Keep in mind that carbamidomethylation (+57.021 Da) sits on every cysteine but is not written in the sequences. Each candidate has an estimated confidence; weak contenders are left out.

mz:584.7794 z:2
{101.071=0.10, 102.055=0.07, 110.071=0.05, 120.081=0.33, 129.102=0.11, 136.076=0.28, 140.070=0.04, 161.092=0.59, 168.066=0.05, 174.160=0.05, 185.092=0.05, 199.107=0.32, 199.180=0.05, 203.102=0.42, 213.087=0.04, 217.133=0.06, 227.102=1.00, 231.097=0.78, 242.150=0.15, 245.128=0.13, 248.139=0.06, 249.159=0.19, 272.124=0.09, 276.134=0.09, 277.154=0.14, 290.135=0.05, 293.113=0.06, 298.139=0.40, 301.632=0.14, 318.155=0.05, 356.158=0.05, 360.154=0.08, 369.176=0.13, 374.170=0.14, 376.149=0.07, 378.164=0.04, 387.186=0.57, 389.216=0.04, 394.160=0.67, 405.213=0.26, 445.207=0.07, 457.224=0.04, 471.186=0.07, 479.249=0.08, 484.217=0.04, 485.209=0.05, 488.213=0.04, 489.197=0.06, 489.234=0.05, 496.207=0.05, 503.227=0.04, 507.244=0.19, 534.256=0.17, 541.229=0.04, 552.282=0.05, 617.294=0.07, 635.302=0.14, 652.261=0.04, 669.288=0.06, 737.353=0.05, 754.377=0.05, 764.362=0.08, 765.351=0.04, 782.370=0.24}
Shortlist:
1) TEYIQFPEAA, probability 99%
Mods: none; Elemental formula: C54H77N11O18; Theoretical neutral mass: 1167.5448 Da; Error: -0.5 ppm; Intensity explained: 87%; Specificity: one end was not made by the enzyme; Order taken from the database: T1-E2
Annotation: internal PE (227.102), b2 (231.097), b3 (394.160), y2 (161.092), y4 (387.186), a2 (203.102), internal PEA (298.139), immonium F (120.081), internal PE-28 (199.107), immonium Y (136.076), internal YIQ (405.213), b6 (782.370), b4 (507.244), internal YI-28 (249.159), y5 (534.256), internal IQ (242.150), internal YI (277.154), b5 (635.302), internal FPE (374.170), y4-18 (369.176), internal FP (245.128), immonium Q (101.071), internal QF (276.134), y3-18 (272.124), b6-18 (764.362), a4 (479.249), b3-18 (376.149), immonium E (102.055), b5-18 (617.294), internal FPEA (445.207), internal QF-28 (248.139), internal FP-28 (217.133), internal EY (293.113), b4-18 (489.234), internal FPE-18 (356.158), internal YIQF (552.282), y3 (290.135), a6 (754.377), internal IQF (389.216), b2-18 (213.087), b6-17 (765.351)

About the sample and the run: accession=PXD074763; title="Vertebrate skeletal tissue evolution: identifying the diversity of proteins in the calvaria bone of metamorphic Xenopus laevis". The sample was sourced from Xenopus laevis. Protease: trypsin. Note that the data were acquired on Q Exactive HF-X with HCD fragmentation.